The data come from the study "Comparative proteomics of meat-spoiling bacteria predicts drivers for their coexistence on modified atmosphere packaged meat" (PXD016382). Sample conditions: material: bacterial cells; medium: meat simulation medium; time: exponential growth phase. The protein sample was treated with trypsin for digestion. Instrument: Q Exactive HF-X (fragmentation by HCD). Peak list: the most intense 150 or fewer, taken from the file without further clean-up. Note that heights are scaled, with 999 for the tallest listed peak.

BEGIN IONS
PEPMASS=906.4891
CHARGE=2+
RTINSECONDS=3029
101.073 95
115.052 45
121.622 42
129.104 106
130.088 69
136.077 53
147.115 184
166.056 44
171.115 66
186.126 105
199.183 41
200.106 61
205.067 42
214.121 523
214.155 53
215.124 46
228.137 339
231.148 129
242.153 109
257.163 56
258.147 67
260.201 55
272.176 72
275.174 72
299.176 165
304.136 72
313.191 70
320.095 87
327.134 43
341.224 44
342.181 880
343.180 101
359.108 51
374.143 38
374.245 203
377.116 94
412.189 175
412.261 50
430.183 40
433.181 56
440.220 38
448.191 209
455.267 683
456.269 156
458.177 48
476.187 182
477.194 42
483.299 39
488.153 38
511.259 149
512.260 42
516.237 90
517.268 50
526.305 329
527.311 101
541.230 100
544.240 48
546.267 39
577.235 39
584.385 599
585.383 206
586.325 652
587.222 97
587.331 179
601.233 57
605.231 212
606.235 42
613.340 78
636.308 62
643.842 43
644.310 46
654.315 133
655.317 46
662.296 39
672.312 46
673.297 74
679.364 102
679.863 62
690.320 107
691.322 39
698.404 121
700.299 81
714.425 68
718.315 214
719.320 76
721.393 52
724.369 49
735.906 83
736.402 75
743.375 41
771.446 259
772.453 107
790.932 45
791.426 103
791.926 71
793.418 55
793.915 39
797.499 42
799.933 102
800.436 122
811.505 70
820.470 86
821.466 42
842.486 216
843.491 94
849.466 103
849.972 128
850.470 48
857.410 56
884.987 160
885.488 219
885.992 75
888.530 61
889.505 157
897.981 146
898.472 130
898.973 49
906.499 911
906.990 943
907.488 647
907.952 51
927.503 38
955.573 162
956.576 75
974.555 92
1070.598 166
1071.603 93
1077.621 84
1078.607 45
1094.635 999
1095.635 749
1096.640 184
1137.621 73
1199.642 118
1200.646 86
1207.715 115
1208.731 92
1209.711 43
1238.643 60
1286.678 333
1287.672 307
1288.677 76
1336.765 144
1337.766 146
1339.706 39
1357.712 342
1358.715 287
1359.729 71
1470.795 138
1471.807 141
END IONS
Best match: (+43.01)-AVQLASEDLAGKPDNIK, very likely
Modifications: carbamylation on the N-terminus
Formula: C77H130N22O28
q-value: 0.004
Precursor neutral mass: 1810.964 Da
Residues the ladder does not order: P13-D14
Annotation: 147.115 y1 | 260.201 y2 | 374.245 y3 | 586.325 y5 | 714.425 y6 | 771.446 y7 | 842.486 y8 | 955.573 y9 | 1070.598 y10 | 1199.642 y11 | 1286.678 y12 | 643.842 y12^2 | 1357.712 y13 | 679.364 y13^2 | 1470.795 y14 | 735.906 y14^2 | 799.933 y15^2 | 849.466 y16^2 | 115.052 b1 | 214.121 b2 | 342.181 b3 | 455.267 b4 | 526.305 b5 | 613.340 b6 | 857.410 b8 | 129.104 y1-H2O | 130.088 y1-NH3 | 1339.706 y13-H2O | 790.932 y15-H2O^2 | 791.426 y15-NH3^2 | 724.369 b7-H2O | 186.126 a2 | 897.981 p-NH3^2 | 228.137 VQ internal | 242.153 QL internal | 257.163 AGK internal | 313.191 QLA internal | 327.134 PDN internal | 341.224 VQL internal | 412.261 VQLA internal | 440.220 PDNI internal | 101.073 Q immonium | 215.124 b2 isotope | 456.269 b4 isotope | 527.311 b5 isotope | 587.331 y5 isotope | 679.863 y13^2 isotope | 736.402 y14^2 isotope | 772.453 y7 isotope | 791.926 y15-NH3^2 isotope | 800.436 y15^2 isotope | 843.491 y8 isotope | 849.972 y16^2 isotope | 850.470 y16^2 2nd isotope | 956.576 y9 isotope | 1071.603 y10 isotope | 1200.646 y11 isotope | 1287.672 y12 isotope | 1288.677 y12 2nd isotope | 1358.715 y13 isotope | 1359.729 y13 2nd isotope | 1471.807 y14 isotope